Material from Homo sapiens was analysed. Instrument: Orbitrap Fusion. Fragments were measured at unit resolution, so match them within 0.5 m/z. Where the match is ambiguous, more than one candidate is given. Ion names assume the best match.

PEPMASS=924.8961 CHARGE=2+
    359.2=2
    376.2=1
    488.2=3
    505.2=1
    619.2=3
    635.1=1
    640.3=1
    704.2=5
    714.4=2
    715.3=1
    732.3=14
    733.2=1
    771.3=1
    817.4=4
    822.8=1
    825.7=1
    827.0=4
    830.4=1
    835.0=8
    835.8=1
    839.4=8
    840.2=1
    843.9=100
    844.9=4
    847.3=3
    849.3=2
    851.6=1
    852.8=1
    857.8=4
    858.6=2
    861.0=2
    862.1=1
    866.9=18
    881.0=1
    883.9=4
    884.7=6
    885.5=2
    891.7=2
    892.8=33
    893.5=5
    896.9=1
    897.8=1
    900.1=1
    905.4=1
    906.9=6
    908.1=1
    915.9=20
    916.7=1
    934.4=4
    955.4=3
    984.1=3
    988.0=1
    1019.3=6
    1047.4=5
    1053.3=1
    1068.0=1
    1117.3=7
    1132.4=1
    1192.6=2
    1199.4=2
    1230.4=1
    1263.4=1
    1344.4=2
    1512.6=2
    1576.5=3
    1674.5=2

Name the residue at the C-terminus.
Arginine, symbol R.

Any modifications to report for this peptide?
Yes, the peptide carries a TMT 6/10/11-plex tag on the N-terminus, oxidation on M3 and phosphorylation on S4.

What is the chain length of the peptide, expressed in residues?
13 residues in total.

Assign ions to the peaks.
505.2,y4
619.2,y5
704.2,b4-H3PO4
732.3,y6
733.2,y6 M+1
817.4,b5-H3PO4
847.3,y7
915.9,precursor-H2O(2+)
934.4,y8
1019.3,b7-H3PO4
1047.4,y9
1117.3,b7
1263.4,y11-H3PO4
1674.5,b12

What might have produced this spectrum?
  (+229.16)-EEM(+15.99)S(+79.97)LSDLNSQDR | 0.98

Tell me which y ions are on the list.
y4, y5, y6, y7, y8 and y9.

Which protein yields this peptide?
Starch-binding domain-containing protein 1 (STBD1, O95210), residues 185 to 197.